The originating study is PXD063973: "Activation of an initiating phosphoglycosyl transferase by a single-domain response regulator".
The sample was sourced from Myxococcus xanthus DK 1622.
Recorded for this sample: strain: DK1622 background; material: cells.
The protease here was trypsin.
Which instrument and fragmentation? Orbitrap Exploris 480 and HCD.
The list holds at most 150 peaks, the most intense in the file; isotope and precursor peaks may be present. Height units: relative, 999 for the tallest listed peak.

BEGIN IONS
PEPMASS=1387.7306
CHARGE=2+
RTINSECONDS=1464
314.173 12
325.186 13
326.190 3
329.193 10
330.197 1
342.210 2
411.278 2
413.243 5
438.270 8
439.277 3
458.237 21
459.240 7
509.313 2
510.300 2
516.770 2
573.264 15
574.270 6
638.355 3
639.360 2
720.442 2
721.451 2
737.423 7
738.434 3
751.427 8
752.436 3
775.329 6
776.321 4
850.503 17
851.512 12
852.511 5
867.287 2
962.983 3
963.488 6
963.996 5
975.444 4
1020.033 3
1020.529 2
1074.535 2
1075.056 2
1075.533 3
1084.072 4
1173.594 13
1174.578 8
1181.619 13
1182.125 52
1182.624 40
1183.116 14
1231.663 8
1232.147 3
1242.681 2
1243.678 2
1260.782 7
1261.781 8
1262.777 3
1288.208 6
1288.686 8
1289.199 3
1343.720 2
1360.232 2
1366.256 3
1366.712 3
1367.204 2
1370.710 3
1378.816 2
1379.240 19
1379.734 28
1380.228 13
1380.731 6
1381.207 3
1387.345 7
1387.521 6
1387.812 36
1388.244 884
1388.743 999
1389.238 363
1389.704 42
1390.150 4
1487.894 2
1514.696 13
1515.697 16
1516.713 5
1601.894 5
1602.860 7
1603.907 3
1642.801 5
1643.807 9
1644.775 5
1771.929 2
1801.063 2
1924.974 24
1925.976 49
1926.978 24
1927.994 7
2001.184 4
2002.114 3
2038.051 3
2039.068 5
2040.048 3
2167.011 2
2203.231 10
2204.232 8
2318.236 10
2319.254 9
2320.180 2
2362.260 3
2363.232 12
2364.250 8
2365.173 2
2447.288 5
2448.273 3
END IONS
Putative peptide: AEIVPVQIPGKKPEDVVTVSDDEGPR - 99%
Modified residues: none | Share of listed intensity explained: 15% | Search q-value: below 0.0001 | Taxon: Myxococcus xanthus | Precursor neutral mass: 2773.447 Da
Matched peaks: 314.173 b3, 325.186 int PVQ, 326.190 int PVQ 13C, 329.193 y3, 330.197 y3 13C, 413.243 b4, 438.270 int PVQI, 439.277 int PVQI 13C, 458.237 y4, 459.240 y4 13C, 510.300 b5, 573.264 y5, 574.270 y5 13C, 737.423 b7, 775.329 y7, 850.503 b8, 851.512 b8 13C, 852.511 b8 13C2, 962.983 y18(2+), 963.488 y18(2+) 13C, 963.996 y18(2+) 13C2, 975.444 y9, 1074.535 y20-H2O(2+), 1075.056 y20-NH3(2+), 1173.594 y11, 1181.619 y22(2+), 1260.782 b12, 1261.781 b12 13C, 1262.777 b12 13C2, 1343.720 y25-NH3(2+), 1379.240 p-NH3(2+), 1379.734 p-NH3(2+) 13C, 1380.228 p-NH3(2+) 13C2, 1380.731 p-NH3(2+) 13C3, 1514.696 y14, 1515.697 y14 13C, 1516.713 y14 13C2, 1601.894 b15, 1642.801 y15, 1643.807 y15 13C, 1924.974 y18, 1925.976 y18 13C, 1926.978 y18 13C2, 1927.994 y18 13C3, 2038.051 y19, 2039.068 y19 13C, 2362.260 y22